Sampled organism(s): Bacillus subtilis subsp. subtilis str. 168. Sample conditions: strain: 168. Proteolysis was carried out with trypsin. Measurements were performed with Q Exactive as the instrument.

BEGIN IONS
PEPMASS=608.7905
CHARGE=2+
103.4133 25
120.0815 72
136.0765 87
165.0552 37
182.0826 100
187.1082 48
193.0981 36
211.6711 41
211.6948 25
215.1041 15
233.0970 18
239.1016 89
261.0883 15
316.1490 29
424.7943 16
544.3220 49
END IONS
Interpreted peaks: 182.0826 y1 | 239.1016 y2 | 215.1041 b2 | 316.1490 b3 | 187.1082 a2 | 120.0815 immonium F | 136.0765 immonium Y
Candidates:
#1 DVTVESTFVGY: 70%
#2 something else: 30%